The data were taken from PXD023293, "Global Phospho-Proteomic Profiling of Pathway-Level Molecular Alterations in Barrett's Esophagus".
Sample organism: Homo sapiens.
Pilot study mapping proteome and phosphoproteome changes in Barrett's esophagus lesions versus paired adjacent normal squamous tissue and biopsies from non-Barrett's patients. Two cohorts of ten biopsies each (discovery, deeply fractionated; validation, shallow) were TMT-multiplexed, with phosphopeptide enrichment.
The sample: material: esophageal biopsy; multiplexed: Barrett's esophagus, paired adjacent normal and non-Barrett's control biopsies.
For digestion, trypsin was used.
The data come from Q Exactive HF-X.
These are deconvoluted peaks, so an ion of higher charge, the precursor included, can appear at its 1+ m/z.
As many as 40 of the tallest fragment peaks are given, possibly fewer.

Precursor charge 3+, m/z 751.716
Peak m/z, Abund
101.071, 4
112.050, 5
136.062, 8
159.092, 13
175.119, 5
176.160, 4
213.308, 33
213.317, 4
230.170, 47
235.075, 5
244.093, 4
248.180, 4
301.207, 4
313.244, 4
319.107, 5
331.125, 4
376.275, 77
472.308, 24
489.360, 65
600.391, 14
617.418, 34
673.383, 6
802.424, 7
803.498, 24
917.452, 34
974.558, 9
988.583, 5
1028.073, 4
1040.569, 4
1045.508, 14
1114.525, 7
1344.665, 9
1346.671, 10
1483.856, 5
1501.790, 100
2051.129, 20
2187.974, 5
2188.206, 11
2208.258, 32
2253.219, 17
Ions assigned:
y1 +K[TMT6plex]	376.275
y2 +I	489.360
y3 +Q	617.418
y4 +W	803.498
y6 +GN	974.558
b2 +NK[TMT6plex]	472.308
b4 +SN	673.383
b5 +E	802.424
b6 +D	917.452
b7 +Q	1045.508
y3-NH3	600.391
b8-H2O	1114.525
internal SM[Oxidation]	235.075
internal NE	244.093
internal M[Oxidation]GN	319.107
internal SNE	331.125
imm. Q	101.071
imm. W	159.092
intact tag	230.170
Possible peptides: {"NK[TMT6plex]SNEDQSM[Oxidation]GNWQIK[TMT6plex]": 0.99}
Modifications: a TMT 6/10/11-plex tag on K2, oxidation on M9 and a TMT 6/10/11-plex tag on K15 | Chemical formula: C89[13C]8H155N25[15N]2O32S | Cleavages seen: 10 of 14 | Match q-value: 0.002 | Protein: Prelamin-A/C (LMNA, P02545) | Organism: Homo sapiens | Precursor neutral mass: 2252.126 Da | Residues whose order the peaks leave open: N1-K2, S3-N4, S8-M9, G10-N11